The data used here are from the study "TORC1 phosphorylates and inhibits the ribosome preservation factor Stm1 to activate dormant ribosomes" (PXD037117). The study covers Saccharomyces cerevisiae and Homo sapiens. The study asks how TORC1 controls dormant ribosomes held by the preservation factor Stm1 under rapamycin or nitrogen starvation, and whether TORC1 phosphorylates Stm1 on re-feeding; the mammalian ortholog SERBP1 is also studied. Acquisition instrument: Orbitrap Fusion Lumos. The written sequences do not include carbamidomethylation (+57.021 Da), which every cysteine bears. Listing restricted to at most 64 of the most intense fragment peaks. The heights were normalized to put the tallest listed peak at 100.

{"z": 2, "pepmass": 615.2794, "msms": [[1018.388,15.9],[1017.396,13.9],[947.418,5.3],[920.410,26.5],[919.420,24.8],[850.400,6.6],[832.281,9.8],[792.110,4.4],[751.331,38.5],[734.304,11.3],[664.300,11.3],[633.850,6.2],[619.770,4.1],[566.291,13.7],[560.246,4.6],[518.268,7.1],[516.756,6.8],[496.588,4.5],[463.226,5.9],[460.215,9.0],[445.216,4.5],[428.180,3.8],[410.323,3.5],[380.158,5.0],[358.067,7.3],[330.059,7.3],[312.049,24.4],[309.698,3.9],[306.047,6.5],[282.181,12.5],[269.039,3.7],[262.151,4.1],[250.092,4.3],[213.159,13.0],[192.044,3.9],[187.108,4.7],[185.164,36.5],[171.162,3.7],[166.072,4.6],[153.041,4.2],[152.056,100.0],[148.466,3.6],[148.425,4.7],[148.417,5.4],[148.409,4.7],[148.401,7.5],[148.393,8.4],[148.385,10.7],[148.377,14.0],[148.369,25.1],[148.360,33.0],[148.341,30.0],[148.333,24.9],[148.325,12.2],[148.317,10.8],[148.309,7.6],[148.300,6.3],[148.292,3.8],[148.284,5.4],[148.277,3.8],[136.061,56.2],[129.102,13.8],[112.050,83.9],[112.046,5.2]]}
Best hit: VIS[+79.9663]VSSNSNSR
Assignment confidence: 99%
Modified residues: phosphorylation on S3; Chemical formula: C45H81N16O22P; Error: -0.5 ppm; Backbone bonds with an ion: 6 of 10; Neutral mass: 1228.544 Da; Order not shown by the fragments: V1-I2, S6-N7, S8-N9, S10-R11
Ion assignments:
m/z 185.164: a2
m/z 213.159: b2
m/z 262.151: y2
m/z 282.181: b3-H3PO4
m/z 380.158: b3
m/z 445.216: y4-H2O
m/z 460.215: y9-H3PO4++
m/z 463.226: y4
m/z 516.756: y10-H3PO4++
m/z 560.246: y5-NH3
m/z 566.291: prec-H3PO4++
m/z 664.300: y6
m/z 734.304: y7-NH3
m/z 751.331: y7
m/z 850.400: y8
m/z 919.420: y9-H3PO4
m/z 920.410: y9-H3PO4 isotope
m/z 1017.396: y9
m/z 1018.388: y9 isotope